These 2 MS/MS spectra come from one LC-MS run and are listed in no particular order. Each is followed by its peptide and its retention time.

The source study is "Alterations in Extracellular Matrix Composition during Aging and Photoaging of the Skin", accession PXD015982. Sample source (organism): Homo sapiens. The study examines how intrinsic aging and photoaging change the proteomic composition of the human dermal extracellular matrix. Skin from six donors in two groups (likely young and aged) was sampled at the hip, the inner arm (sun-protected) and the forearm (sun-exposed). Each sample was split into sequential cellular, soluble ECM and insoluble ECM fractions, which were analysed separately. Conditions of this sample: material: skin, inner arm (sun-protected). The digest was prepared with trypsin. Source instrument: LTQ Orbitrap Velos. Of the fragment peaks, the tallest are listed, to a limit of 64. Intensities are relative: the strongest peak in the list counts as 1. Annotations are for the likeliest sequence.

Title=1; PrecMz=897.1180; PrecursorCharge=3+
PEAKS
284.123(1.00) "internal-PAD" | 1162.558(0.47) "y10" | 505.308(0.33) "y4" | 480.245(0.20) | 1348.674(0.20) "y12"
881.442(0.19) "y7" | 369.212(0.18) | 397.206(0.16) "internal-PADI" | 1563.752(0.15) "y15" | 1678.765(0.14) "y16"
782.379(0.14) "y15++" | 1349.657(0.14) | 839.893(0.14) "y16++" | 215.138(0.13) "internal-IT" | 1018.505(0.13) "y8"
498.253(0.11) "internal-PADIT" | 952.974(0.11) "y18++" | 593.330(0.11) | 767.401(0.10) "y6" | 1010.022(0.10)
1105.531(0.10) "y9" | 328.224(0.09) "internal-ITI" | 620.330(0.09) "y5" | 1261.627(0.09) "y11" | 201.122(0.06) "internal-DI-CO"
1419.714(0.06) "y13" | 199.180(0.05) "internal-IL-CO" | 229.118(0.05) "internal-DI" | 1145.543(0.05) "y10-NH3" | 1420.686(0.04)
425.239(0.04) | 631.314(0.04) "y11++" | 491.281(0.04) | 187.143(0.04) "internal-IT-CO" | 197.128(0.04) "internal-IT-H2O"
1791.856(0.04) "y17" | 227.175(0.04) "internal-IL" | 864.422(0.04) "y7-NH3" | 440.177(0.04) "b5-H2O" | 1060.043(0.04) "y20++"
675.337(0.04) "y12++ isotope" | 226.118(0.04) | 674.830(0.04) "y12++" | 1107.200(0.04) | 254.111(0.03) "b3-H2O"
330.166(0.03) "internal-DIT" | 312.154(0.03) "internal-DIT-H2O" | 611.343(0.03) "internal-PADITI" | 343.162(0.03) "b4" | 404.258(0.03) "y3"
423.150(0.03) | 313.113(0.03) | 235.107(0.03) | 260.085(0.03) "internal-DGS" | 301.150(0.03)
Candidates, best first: {"SSPADITILLDGSASVGSHNFDTTKR": 0.99}
tR = 57.2 min

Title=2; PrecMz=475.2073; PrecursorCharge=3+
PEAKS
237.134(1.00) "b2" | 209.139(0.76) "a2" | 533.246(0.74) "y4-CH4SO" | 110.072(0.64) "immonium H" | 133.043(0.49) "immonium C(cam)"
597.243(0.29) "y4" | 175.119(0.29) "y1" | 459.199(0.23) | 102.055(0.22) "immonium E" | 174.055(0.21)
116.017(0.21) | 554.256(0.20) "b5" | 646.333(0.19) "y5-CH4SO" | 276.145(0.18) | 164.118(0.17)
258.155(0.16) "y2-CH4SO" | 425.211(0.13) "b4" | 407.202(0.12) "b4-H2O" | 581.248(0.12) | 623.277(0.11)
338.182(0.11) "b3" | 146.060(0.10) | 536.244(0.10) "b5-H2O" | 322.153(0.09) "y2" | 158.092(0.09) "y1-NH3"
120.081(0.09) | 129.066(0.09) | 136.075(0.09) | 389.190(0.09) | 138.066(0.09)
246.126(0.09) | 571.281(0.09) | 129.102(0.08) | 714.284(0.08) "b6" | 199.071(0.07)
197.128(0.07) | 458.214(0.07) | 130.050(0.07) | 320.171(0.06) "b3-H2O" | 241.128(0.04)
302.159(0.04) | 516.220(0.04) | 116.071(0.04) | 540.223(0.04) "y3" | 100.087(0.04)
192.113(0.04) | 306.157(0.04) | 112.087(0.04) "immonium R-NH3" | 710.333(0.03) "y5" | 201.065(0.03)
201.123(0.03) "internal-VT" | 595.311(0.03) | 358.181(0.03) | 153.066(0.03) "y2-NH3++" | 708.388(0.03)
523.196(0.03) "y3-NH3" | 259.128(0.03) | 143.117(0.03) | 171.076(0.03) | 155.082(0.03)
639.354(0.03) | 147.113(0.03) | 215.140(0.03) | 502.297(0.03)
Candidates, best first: {"HVTSEC[+57.0215]LGW[+31.9898]M[+15.9949]R": 0.90}
tR = 38.8 min